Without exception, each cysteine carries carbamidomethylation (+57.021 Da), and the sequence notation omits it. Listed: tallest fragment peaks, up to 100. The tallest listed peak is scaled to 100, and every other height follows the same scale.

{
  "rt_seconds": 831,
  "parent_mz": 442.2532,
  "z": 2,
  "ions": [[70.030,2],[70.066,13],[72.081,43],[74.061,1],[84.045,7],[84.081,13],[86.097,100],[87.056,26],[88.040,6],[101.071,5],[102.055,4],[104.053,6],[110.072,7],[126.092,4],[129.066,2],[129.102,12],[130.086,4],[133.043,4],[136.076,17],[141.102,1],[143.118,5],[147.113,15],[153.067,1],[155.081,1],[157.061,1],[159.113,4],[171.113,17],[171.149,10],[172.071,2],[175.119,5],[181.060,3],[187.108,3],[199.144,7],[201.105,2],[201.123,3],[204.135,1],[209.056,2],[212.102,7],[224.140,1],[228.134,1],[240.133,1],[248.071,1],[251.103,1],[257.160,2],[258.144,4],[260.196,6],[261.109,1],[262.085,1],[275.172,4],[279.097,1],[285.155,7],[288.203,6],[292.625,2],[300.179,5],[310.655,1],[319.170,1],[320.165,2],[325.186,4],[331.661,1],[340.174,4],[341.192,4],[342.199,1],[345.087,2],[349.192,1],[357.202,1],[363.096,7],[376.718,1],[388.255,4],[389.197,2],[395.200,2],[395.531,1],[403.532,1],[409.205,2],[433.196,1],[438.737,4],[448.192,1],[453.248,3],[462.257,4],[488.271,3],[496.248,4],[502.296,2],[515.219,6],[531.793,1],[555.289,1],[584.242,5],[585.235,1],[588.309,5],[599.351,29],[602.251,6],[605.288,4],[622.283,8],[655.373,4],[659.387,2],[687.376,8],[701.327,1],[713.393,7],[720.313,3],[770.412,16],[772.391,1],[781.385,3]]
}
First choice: LGNPNIQK
Conf.: 99%
Chemical formula: C38H66N12O12 | Calculated monoisotopic mass: 882.4923 Da | Explained intensity: 54% | Bonds covered: 7 of 7 | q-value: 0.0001 | From protein: UBX domain-containing protein (NEZAVI_LOCUS3729, A0A9P0E350) | Neutral mass: 882.492 Da | Stretches of unproven order: none
Ions assigned: 70.066 is imm P; 84.045 is imm Q-NH3; 84.081 is imm K-NH3; 86.097 is imm L/I; 87.056 is imm N; 101.071 is imm Q; 129.102 is y1-H2O; 130.086 is y1-NH3; 143.118 is a2; 147.113 is y1; 171.113 is b2; 172.071 is GN internal; 212.102 is NP internal; 228.134 is NI internal; 257.160 is a3; 258.144 is y2-NH3; 275.172 is y2; 285.155 is b3; 300.179 is y5 2+; 325.186 is PNI internal; 357.202 is y6 2+; 388.255 is y3; 453.248 is PNIQ internal; 496.248 is b5; 502.296 is y4; 599.351 is y5; 713.393 is y6; 770.412 is y7

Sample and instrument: Organism: Nezara viridula. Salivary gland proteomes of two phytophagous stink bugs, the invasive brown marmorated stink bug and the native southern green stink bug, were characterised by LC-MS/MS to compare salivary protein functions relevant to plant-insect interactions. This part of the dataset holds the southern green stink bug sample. Recorded for this sample: material: salivary glands; sex and stage: mature female; extract: soluble protein extract, trypsin digest. Proteins were digested with trypsin. What were the spectra measured on? Q Exactive Plus.